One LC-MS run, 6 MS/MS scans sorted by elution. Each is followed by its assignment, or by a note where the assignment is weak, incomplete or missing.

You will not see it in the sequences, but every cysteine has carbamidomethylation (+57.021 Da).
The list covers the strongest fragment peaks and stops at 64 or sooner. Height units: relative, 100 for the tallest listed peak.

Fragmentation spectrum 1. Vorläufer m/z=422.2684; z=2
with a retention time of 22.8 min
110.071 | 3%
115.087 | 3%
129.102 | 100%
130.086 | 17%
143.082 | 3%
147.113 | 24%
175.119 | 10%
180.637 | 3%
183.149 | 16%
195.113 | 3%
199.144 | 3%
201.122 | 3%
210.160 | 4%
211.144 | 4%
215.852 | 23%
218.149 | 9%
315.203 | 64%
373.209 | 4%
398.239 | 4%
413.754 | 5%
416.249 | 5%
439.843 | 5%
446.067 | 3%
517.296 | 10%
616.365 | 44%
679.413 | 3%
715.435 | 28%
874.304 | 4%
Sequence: KVVTTPAK (confident, 99%)
Matched intensity: 80%
Peak assignments:
110.071 | 3% (?)
115.087 | 3% (?)
129.102 | 100% (y1-H2O)
130.086 | 17% (y1-NH3)
143.082 | 3% (?)
147.113 | 24% (y1)
175.119 | 10% (?)
180.637 | 3% (?)
183.149 | 16% (?)
195.113 | 3% (?)
199.144 | 3% (internal VV)
201.122 | 3% (y2-NH3)
210.160 | 4% (b2-H2O)
211.144 | 4% (b2-NH3)
215.852 | 23% (?)
218.149 | 9% (y2)
315.203 | 64% (y3)
373.209 | 4% (?)
398.239 | 4% (y4-H2O)
413.754 | 5% (parent-NH3²⁺)
416.249 | 5% (y4)
439.843 | 5% (?)
446.067 | 3% (?)
517.296 | 10% (y5)
616.365 | 44% (y6)
679.413 | 3% (b7-H2O)
715.435 | 28% (y7)
874.304 | 4% (?)

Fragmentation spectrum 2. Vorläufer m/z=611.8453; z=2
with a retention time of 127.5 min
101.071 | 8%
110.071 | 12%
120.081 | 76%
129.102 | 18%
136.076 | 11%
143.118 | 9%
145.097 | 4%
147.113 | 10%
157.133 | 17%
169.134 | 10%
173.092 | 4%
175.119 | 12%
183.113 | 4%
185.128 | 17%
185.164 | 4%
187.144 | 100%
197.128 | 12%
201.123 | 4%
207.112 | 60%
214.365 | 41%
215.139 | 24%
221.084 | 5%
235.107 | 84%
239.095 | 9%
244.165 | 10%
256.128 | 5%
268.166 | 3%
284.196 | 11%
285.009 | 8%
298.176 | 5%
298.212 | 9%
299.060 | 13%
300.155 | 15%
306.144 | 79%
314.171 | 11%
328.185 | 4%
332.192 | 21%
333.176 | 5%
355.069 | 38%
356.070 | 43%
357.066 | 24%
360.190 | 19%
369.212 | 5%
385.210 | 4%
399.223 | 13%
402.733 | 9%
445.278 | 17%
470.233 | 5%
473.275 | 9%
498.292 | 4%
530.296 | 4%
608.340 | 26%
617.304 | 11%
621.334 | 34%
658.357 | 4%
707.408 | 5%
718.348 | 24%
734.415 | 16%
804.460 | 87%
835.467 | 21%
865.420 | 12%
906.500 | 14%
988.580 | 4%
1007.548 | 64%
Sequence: TITATIGLFER selected as M+1 (confident, 98%)
Matched intensity: 31%
Peak assignments:
101.071 | 8% (?)
110.071 | 12% (?)
120.081 | 76% (F immonium)
129.102 | 18% (?)
136.076 | 11% (?)
143.118 | 9% (?)
145.097 | 4% (?)
147.113 | 10% (?)
157.133 | 17% (?)
169.134 | 10% (?)
173.092 | 4% (?)
175.119 | 12% (y1)
183.113 | 4% (?)
185.128 | 17% (?)
185.164 | 4% (?)
187.144 | 100% (a2)
197.128 | 12% (b2-H2O)
201.123 | 4% (?)
207.112 | 60% (?)
214.365 | 41% (?)
215.139 | 24% (b2)
221.084 | 5% (?)
235.107 | 84% (?)
239.095 | 9% (?)
244.165 | 10% (?)
256.128 | 5% (?)
268.166 | 3% (?)
284.196 | 11% (internal IGL)
285.009 | 8% (?)
298.176 | 5% (b3-H2O)
298.212 | 9% (?)
299.060 | 13% (?)
300.155 | 15% (?)
306.144 | 79% (?)
314.171 | 11% (?)
328.185 | 4% (?)
332.192 | 21% (?)
333.176 | 5% (?)
355.069 | 38% (?)
356.070 | 43% (?)
357.066 | 24% (?)
360.190 | 19% (?)
369.212 | 5% (b4-H2O)
385.210 | 4% (?)
399.223 | 13% (?)
402.733 | 9% (?)
445.278 | 17% (?)
470.233 | 5% (?)
473.275 | 9% (?)
498.292 | 4% (?)
530.296 | 4% (?)
608.340 | 26% (?)
617.304 | 11% (?)
621.334 | 34% (y5)
658.357 | 4% (?)
707.408 | 5% (?)
718.348 | 24% (?)
734.415 | 16% (y6)
804.460 | 87% (?)
835.467 | 21% (y7)
865.420 | 12% (?)
906.500 | 14% (y8)
988.580 | 4% (?)
1007.548 | 64% (y9)

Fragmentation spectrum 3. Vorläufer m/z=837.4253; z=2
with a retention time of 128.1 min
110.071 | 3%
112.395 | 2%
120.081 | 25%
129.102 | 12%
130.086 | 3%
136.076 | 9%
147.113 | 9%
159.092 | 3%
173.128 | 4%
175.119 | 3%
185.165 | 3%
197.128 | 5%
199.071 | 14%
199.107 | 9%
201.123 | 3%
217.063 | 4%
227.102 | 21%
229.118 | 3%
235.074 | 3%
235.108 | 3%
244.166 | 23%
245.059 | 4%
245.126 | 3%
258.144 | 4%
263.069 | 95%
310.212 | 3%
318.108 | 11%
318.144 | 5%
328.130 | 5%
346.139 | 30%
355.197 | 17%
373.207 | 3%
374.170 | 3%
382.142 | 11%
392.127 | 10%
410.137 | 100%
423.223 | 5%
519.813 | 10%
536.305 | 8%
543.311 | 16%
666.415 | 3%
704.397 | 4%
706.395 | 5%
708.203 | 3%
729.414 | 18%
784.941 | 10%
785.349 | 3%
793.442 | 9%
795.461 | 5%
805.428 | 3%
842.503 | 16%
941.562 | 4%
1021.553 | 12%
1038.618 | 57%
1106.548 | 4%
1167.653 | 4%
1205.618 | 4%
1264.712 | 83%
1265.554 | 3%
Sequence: no peptide assigned

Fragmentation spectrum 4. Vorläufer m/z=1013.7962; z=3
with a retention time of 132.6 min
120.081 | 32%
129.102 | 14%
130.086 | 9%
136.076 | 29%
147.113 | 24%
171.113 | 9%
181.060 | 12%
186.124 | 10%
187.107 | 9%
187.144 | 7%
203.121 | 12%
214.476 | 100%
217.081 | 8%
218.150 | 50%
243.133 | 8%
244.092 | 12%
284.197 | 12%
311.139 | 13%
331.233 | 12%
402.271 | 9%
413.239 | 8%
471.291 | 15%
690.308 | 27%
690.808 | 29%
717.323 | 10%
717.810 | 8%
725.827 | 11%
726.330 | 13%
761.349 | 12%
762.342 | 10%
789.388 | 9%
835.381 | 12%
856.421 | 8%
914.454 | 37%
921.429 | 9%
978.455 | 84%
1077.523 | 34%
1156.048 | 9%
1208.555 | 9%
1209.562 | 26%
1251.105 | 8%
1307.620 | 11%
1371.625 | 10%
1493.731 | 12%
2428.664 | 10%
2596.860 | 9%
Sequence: no reliable match

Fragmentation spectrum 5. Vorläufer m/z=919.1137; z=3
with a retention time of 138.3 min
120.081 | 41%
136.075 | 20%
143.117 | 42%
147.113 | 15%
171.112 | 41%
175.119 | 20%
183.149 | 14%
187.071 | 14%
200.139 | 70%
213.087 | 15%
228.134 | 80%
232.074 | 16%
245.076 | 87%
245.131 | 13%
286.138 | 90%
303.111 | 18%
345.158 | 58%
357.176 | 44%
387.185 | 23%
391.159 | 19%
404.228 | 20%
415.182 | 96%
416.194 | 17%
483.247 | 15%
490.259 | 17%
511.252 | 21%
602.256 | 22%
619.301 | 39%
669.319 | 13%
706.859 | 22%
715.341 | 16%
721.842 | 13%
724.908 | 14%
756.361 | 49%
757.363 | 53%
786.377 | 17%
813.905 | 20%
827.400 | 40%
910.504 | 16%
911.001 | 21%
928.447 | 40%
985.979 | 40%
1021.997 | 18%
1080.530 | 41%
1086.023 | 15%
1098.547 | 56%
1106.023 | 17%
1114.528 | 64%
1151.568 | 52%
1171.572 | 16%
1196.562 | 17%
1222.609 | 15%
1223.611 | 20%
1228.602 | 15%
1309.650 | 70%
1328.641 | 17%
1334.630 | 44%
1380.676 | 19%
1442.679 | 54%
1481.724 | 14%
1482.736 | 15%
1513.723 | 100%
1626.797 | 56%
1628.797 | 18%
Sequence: GLN(+0.98)EIGEACALIANTEGLTAHEESVR (probable, 90%)
Matched intensity: 59%
Peak assignments:
120.081 | 41% (?)
136.075 | 20% (?)
143.117 | 42% (a2)
147.113 | 15% (?)
171.112 | 41% (b2)
175.119 | 20% (y1)
183.149 | 14% (?)
187.071 | 14% (internal GE)
200.139 | 70% (?)
213.087 | 15% (?)
228.134 | 80% (?)
232.074 | 16% (internal AC)
245.076 | 87% (internal N(+0.98)E)
245.131 | 13% (?)
286.138 | 90% (b3)
303.111 | 18% (internal ACA)
345.158 | 58% (internal CAL)
357.176 | 44% (?)
387.185 | 23% (a4)
391.159 | 19% (?)
404.228 | 20% (?)
415.182 | 96% (b4)
416.194 | 17% (internal ACAL)
483.247 | 15% (?)
490.259 | 17% (y4)
511.252 | 21% (?)
602.256 | 22% (?)
619.301 | 39% (y5)
669.319 | 13% (?)
706.859 | 22% (?)
715.341 | 16% (?)
721.842 | 13% (y13²⁺)
724.908 | 14% (?)
756.361 | 49% (y6)
757.363 | 53% (y14²⁺)
786.377 | 17% (?)
813.905 | 20% (y15²⁺)
827.400 | 40% (y7)
910.504 | 16% (?)
911.001 | 21% (?)
928.447 | 40% (y8)
985.979 | 40% (y18²⁺)
1021.997 | 18% (?)
1080.530 | 41% (y10-H2O)
1086.023 | 15% (y20²⁺)
1098.547 | 56% (y10)
1106.023 | 17% (y21-NH3²⁺)
1114.528 | 64% (y21²⁺)
1151.568 | 52% (?)
1171.572 | 16% (?)
1196.562 | 17% (?)
1222.609 | 15% (?)
1223.611 | 20% (?)
1228.602 | 15% (?)
1309.650 | 70% (?)
1328.641 | 17% (y12)
1334.630 | 44% (?)
1380.676 | 19% (?)
1442.679 | 54% (y13)
1481.724 | 14% (?)
1482.736 | 15% (?)
1513.723 | 100% (y14)
1626.797 | 56% (y15)
1628.797 | 18% (?)

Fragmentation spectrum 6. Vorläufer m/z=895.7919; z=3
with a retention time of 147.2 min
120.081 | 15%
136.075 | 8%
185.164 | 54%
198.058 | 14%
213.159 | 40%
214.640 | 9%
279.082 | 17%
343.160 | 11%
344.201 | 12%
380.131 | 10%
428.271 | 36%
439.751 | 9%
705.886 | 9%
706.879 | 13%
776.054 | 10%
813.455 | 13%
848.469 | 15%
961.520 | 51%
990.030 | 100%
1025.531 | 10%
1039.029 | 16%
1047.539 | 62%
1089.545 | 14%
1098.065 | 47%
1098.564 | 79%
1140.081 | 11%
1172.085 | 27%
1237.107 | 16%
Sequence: VIMM(+15.99)TN(+0.98)GPDATIGEILEVNLERPR (likely, 80%); alternatively VIM(+15.99)MTN(+0.98)GPDATIGEILEVNLERPR (unlikely, 10%)
The fragments leave the site open.
Peak assignments, assuming the first:
120.081 | 15% (?)
136.075 | 8% (?)
185.164 | 54% (a2)
198.058 | 14% (?)
213.159 | 40% (b2)
214.640 | 9% (y3²⁺)
279.082 | 17% (internal MM(+15.99))
343.160 | 11% (internal EVN)
344.201 | 12% (b3)
380.131 | 10% (internal MM(+15.99)T)
428.271 | 36% (y3)
439.751 | 9% (?)
705.886 | 9% (?)
706.879 | 13% (?)
776.054 | 10% (?)
813.455 | 13% (?)
848.469 | 15% (?)
961.520 | 51% (y17²⁺)
990.030 | 100% (y18²⁺)
1025.531 | 10% (?)
1039.029 | 16% (y19-NH3²⁺)
1047.539 | 62% (y19²⁺)
1089.545 | 14% (y20-NH3²⁺)
1098.065 | 47% (y20²⁺)
1098.564 | 79% (y20²⁺ 13C)
1140.081 | 11% (?)
1172.085 | 27% (?)
1237.107 | 16% (y22²⁺)

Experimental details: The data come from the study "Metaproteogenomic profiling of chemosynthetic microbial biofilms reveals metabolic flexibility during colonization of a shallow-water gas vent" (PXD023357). Sample conditions: organism: microbial mat metagenome (Epsilon- and Gammaproteobacteria); material: filamentous microbial biofilm; setting: shallow-water marine gas vent, about 3 m depth; extract: total protein, Laemmli buffer and urea, in-gel trypsin digest; method: label-free nanoLC-MS/MS, C18, Q Exactive HF, data-dependent acquisition. Digestion of the proteins employed trypsin.